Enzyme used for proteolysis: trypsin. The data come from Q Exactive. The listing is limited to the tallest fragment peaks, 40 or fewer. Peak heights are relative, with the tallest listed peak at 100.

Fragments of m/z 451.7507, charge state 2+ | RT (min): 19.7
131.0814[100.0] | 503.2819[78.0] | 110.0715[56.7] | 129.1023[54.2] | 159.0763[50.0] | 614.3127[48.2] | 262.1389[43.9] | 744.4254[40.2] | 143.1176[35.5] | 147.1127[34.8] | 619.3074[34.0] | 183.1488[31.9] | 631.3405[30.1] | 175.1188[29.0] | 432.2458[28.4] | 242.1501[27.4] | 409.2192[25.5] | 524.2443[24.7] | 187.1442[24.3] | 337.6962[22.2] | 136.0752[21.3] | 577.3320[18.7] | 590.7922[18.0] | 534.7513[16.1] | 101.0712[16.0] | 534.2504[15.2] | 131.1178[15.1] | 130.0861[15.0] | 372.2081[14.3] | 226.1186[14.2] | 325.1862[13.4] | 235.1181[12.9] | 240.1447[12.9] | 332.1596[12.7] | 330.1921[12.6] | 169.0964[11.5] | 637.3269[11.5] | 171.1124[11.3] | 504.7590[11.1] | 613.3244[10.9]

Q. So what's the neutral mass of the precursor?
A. Neutral mass = 2 × (m/z − 1.00728) = 901.487 Da.

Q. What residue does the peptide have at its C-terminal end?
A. Lysine, i.e. K.

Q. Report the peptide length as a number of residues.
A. It contains 9 residues.

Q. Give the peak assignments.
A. 147.1127 = y1, 262.1389 = y2, 432.2458 = y4, 503.2819 = y5, 631.3405 = y6, 744.4254 = y7, 159.0763 = b2, 129.1023 = y1-H2O, 130.0861 = y1-NH3, 613.3244 = y6-H2O, 614.3127 = y6-NH3, 131.0814 = a2, 143.1176 = GI-CO internal, 171.1124 = GI internal, 242.1501 = LQ internal, 101.0712 = Q immonium

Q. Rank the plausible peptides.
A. SALQAGIDK (high)

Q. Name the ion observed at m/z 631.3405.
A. m/z: 631.3405 | Ion: y6 | Description: the last 6 residues (QAGIDK), charge 1+

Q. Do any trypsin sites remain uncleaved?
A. The peptide contains none.

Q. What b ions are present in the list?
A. b2.

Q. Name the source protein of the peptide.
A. RuBisCO large subunit-binding protein subunit alpha-like (LOC104210716, A0A1U7V6X1, Nicotiana sylvestris), residues 62 to 70; the same sequence is also encoded elsewhere (other genes: 5).